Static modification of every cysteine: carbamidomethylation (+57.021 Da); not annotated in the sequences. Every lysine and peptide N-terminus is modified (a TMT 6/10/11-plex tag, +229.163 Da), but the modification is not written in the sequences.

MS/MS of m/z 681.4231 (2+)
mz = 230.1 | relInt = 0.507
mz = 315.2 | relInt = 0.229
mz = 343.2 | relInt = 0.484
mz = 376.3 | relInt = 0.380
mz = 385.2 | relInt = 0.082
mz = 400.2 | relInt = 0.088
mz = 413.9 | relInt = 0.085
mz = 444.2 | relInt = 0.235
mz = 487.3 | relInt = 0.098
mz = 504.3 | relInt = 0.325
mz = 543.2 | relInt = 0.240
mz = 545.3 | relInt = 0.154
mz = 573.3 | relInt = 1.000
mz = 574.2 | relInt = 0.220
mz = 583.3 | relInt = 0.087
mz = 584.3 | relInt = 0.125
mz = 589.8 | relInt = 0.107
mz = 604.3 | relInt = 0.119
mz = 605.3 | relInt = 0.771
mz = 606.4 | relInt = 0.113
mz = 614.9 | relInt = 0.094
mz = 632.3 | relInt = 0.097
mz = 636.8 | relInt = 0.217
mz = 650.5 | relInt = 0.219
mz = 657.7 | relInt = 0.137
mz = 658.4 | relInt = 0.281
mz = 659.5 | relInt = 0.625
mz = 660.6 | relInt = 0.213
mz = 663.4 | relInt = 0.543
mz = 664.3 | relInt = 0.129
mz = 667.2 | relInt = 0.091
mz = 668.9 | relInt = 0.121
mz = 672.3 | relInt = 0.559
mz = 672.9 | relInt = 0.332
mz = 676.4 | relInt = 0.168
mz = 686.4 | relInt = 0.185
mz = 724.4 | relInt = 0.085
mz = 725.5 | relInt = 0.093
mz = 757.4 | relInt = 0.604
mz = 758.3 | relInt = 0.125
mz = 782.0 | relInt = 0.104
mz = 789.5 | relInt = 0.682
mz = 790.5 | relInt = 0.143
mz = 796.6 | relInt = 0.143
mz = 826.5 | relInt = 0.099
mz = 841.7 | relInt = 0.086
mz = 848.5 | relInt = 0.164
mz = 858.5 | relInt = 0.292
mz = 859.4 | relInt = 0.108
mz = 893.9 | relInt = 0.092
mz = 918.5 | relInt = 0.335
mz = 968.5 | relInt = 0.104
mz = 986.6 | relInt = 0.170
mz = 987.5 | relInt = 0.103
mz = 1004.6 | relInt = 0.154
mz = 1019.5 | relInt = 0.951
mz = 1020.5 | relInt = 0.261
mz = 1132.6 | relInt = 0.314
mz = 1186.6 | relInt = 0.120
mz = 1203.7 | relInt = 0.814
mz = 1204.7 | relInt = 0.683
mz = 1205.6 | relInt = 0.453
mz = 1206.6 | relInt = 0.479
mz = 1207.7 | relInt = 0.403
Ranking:
1. LTELATQK	99%
Modified residues: only the fixed ones
Precursor error: -1.1 ppm
Explained intensity: 50%
Bond coverage: 7 of 7
Precursor neutral mass: 1360.832 Da
Interpreted peaks: 315.2 -> a1; 343.2 -> b1; 376.3 -> y1; 444.2 -> b2; 487.3 -> y2-NH3; 504.3 -> y2; 545.3 -> a3; 573.3 -> b3; 574.2 -> b3 isotope; 605.3 -> y3; 606.4 -> y3 isotope; 672.3 -> precursor-H2O^2; 676.4 -> y4; 686.4 -> b4; 757.4 -> b5; 758.3 -> b5 isotope; 789.5 -> y5; 790.5 -> y5 isotope; 858.5 -> b6; 859.4 -> b6 isotope; 918.5 -> y6; 968.5 -> b7-H2O; 986.6 -> b7; 987.5 -> b7 isotope; 1019.5 -> y7; 1020.5 -> y7 isotope

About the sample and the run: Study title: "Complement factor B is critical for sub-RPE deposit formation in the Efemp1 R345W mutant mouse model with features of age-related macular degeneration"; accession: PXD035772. Sampled organism(s): Mus musculus. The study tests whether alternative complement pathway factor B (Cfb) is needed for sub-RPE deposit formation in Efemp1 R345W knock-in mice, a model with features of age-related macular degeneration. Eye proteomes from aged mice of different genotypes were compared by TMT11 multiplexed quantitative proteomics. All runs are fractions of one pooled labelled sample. Proteins were cut into peptides with trypsin. The peptide ions were fragmented by CID; the mass spectrometer was Orbitrap Fusion Lumos. MS2 resolution: low (0.5 m/z tolerance).